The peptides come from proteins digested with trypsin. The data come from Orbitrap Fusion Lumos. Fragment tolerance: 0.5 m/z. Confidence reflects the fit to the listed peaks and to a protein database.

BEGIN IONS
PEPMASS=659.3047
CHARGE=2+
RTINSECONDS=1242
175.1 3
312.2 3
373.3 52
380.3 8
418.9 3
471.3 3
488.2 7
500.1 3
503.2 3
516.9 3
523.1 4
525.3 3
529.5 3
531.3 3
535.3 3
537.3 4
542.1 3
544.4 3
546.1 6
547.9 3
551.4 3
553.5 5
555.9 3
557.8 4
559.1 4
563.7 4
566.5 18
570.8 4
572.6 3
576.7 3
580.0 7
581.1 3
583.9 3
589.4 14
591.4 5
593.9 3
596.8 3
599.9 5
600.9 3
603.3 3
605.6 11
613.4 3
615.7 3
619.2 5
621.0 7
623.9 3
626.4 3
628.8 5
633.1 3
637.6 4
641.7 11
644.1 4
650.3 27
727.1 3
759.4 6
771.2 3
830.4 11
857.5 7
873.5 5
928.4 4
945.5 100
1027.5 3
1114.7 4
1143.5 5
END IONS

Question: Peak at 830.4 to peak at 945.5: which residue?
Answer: The interval measures 115.1 and matches aspartate (D), residue mass 115.0.

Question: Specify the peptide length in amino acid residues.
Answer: 12 residues.

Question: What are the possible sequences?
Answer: GESGIDRDDPTR (very strong)

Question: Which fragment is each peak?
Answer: y1 = 175.1; y3 = 373.3; y6²⁺ = 380.3; y4-NH3 = 471.3; y4 = 488.2; a6 = 531.3; y10²⁺ = 566.5; y5 = 603.3; p-H2O²⁺ = 650.3; y6 = 759.4; b8 = 830.4; b9-NH3 = 928.4; b9 = 945.5; y9-NH3 = 1027.5; b11 = 1143.5

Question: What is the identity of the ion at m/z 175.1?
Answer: Assignment for m/z 175.1: y1, i.e. the last residue (R), charge 1+.

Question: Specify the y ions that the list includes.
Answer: y1, y3, y4, y5, y6 and y10.

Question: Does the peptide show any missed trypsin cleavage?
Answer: Cleavage did not occur after R7; the total is 1.

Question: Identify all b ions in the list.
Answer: b8, b9 and b11.